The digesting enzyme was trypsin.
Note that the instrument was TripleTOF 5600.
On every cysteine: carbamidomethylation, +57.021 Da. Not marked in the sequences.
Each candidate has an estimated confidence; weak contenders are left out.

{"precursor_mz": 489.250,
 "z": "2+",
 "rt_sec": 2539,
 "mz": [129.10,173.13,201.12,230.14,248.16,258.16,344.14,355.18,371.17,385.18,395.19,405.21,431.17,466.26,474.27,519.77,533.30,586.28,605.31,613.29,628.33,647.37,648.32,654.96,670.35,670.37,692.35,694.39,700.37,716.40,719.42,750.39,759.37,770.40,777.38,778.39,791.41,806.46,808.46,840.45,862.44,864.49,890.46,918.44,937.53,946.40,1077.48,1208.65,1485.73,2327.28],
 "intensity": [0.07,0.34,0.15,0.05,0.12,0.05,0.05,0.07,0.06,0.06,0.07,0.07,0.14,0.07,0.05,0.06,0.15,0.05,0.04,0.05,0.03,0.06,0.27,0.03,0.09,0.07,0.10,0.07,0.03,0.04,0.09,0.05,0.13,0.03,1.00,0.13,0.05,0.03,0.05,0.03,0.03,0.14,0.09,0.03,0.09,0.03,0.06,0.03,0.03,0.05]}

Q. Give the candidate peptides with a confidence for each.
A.
#1 SLEDWVTK: 99%

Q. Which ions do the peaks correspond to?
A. y2 (248.16), y4 (533.30), y5 (648.32), y6 (777.38), y7 (890.46), b2 (201.12), y1-H2O (129.10), y6-H2O (759.37), a2 (173.13)

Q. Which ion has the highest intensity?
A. m/z 777.38 is labelled y6, which refers to the last 6 residues (EDWVTK), charge 1+.

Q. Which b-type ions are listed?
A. b2.

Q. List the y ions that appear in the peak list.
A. y2, y4, y5, y6 and y7.